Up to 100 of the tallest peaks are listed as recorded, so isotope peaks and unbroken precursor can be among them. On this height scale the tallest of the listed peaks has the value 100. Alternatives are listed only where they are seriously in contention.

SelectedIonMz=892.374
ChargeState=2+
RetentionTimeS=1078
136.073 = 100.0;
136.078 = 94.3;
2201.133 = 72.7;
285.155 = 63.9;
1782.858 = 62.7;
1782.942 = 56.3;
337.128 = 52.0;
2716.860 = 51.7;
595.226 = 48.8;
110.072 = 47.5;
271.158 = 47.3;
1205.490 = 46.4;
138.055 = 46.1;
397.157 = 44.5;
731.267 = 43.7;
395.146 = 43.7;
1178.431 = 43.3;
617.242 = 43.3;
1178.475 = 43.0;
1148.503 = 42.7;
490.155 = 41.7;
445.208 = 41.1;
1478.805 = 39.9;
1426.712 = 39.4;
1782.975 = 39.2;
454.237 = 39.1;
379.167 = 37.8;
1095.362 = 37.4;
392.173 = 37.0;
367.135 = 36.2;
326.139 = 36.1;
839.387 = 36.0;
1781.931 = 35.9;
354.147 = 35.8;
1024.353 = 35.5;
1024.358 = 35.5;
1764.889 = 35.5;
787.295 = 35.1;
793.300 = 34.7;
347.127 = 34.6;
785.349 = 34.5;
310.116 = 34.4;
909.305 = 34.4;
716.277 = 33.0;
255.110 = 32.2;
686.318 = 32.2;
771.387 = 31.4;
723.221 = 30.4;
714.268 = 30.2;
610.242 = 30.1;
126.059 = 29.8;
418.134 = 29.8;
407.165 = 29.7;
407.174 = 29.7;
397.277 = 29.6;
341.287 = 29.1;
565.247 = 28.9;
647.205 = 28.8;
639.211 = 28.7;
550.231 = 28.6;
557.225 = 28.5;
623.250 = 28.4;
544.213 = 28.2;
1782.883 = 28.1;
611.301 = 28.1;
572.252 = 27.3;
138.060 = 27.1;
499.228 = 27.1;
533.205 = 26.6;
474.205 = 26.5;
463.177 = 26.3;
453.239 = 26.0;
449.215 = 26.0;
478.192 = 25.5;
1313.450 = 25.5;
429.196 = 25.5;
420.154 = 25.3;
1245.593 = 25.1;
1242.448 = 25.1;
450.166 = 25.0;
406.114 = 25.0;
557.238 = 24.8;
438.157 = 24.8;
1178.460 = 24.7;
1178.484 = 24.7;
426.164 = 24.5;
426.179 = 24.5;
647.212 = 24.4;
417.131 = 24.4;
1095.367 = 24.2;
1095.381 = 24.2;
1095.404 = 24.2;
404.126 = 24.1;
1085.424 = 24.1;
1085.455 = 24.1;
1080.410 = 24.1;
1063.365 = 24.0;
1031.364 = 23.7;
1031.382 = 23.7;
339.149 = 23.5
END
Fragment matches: {"110.072": "immonium H", "354.147": "y3-CH4SO+", "418.134": "y3+", "453.239": "b5-H2O+", "454.237": "b5-NH3+", "647.212": "y6+", "793.300": "y15++", "909.305": "y8+", "1024.353": "y9+", "1031.364": "y10-CH4SO+", "1095.367": "y10+", "1178.431": "y11-CH4SO+", "1242.448": "y11+", "1313.450": "y12+"}
Ranked matches:
  VVGQSAFADFDGDGHM(ox)D (high, 90%)
Modified residues: oxidation on M16; Chemical formula: C75H106N20O29S; Matched intensity: 13%; Source protein: T-cell immunomodulatory protein (ITFG1, Q8TB96); Location: 258-274; Species: Homo sapiens

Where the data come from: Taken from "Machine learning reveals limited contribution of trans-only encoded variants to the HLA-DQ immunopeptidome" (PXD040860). The sample under study is from Homo sapiens. Experimental condition: run type: fraction series; strain: IHW09061; material: HLA-homozygous B lymphoblastoid cells; medium: RPMI with 15% fetal bovine serum and sodium pyruvate; extract: HLA-DQ-bound peptides (SPVL3 antibody affinity eluate); fraction: RP-HPLC fraction 21. Sample preparation did not include digestion with a protease. What were the spectra measured on? TripleTOF 5600.